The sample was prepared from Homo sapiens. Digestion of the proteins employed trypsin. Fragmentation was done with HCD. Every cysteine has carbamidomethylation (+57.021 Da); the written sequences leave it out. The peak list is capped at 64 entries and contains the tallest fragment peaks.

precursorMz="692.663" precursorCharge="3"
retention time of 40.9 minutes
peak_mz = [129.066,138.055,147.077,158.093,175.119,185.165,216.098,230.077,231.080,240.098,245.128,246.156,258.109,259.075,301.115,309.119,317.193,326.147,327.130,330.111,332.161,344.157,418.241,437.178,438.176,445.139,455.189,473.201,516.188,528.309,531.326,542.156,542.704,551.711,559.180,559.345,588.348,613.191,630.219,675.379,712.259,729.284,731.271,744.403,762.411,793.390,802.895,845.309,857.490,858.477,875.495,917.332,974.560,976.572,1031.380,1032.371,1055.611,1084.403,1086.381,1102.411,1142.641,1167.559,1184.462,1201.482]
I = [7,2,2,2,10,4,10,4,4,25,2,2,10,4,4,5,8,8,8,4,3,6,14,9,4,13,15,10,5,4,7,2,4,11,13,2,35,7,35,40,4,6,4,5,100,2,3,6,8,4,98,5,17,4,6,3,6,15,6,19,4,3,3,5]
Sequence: EQSQPCADN[Deamidated]AVLSSGLTAAR - strong, 90% or EQSQ[Deamidated]PCADNAVLSSGLTAAR - very weak, 10%
Too few site-determining ions to place the modification firmly.
Formula: C83H138N26O34S
Monoisotopic mass: 2074.9589 Da
Cleavages seen: 13 of 19
Protein: Casein kinase II subunit alpha' (CSNK2A2, P19784)
Position in protein: 331-350
Species: Homo sapiens
Measured neutral mass: 2074.967 Da
Stretches of unproven order: E1-Q2, S3-Q4, P5-N9
Peak annotations for the leading candidate: 175.12 y1; 246.16 y2; 317.19 y3; 418.24 y4; 531.33 y5; 588.35 y6; 675.38 y7; 762.41 y8; 875.50 y9; 974.56 y10; 258.11 b2; 473.20 b4; 1031.38 b9; 1102.41 b10; 1201.48 b11; 158.09 y1-NH3; 744.40 y8-H2O; 857.49 y9-H2O; 793.39 y16-H2O^2+; 240.10 b2-H2O; 327.13 b3-H2O; 455.19 b4-H2O; 1084.40 b10-H2O; 1184.46 b11-NH3; 216.10 QS internal; 326.15 QSQ-H2O internal; 344.16 QSQ internal; 559.18 PCADN[Deamidated] internal; 630.22 PCADN[Deamidated]A internal